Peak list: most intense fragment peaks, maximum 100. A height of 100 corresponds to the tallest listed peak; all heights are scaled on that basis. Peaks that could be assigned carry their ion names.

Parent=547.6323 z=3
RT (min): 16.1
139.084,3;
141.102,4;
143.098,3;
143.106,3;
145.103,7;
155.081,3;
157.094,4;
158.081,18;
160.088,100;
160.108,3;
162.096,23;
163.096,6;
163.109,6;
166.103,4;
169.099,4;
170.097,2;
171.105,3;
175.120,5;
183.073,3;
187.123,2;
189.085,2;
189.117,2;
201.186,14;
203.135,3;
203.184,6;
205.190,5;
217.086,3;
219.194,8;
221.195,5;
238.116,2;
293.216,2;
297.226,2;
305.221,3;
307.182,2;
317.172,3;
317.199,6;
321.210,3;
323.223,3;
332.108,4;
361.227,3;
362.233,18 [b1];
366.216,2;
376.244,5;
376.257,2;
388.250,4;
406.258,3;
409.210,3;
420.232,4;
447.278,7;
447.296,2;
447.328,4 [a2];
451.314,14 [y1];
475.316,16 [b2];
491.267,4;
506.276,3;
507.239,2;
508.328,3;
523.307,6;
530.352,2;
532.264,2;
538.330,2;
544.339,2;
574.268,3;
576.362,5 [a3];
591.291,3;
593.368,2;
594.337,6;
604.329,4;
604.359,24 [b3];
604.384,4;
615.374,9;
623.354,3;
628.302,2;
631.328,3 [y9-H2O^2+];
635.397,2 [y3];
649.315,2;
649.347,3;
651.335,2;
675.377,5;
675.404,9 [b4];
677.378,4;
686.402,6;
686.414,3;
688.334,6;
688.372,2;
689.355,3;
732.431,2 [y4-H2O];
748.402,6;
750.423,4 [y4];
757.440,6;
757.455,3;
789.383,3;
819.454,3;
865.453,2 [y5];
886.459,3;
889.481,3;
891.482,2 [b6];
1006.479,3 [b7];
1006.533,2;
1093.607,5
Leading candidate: [iTRAQ8plex]-GLEATDDSPK[iTRAQ8plex] [firm]
Modified residues: an iTRAQ 8-plex tag on the N-terminus and an iTRAQ 8-plex tag on K10
Error: -7.8 ppm
Explained intensity: 19%
Protein: Alanine--tRNA ligase, cytoplasmic (Aars1, Q8BGQ7)
Residues: 477-486
Protein's organism: Mus musculus
Neutral mass: 1639.875 Da
Residues whose order the peaks leave open: S8-P9

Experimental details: The origin of the sample is Mus musculus. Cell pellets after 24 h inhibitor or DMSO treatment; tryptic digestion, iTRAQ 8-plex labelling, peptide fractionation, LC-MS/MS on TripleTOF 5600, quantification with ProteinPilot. Sample details: material: cultured fibroblast cells; time: 24 h treatment; medium: DMEM with 10% fetal bovine serum; mixed in run: normal NIH-3T3 and Ras-transformed NIH-3T3 cells treated with vehicle (DMSO), geldanamycin, PU-H71 or pochoxime A. The digestion used trypsin. Source instrument: TripleTOF 5600.